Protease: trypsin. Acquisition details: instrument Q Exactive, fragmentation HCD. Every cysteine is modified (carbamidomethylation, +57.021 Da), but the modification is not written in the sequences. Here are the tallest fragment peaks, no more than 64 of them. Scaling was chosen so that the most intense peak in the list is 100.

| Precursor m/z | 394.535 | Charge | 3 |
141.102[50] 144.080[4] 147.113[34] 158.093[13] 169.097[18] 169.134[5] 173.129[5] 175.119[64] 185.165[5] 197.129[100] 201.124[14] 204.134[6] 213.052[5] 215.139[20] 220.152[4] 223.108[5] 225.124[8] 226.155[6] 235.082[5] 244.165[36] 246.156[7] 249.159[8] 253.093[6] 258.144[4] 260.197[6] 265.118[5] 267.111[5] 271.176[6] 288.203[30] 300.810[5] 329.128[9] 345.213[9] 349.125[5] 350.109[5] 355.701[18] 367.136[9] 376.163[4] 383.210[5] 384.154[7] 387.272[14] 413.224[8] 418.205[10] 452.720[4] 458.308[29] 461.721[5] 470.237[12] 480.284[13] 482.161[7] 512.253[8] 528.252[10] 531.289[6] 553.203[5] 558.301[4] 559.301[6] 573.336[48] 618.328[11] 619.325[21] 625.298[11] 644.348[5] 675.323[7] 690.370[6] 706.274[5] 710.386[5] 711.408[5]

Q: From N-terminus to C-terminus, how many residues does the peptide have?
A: The peptide is 10 residues long.

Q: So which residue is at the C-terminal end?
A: Arginine, i.e. R.

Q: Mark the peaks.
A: {"y1-NH3+": 158.093, "y1+": 175.119, "a2+": 215.139, "b2-H2O+": 225.124, "y2-NH3+": 271.176, "y2+": 288.203, "y6++": 355.701, "DNH internal": 367.136, "y3+": 387.272, "y4+": 458.308, "y8-NH3++": 461.721, "y8++": 470.237, "DNHD internal": 482.161, "y5+": 573.336, "b6-H2O+": 706.274}

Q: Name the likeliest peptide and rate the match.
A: EIDNHDAVLR
Probability correct: 99%

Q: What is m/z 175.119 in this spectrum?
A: At m/z 175.119: y1+, corresponding to the last residue (R), charge 1+.

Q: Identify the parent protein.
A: Beta-galactoside alpha-2,6-sialyltransferase 1 (St6gal1, P13721), residues 198 to 207.

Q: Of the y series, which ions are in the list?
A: y1, y2, y3, y4, y5, y6 and y8.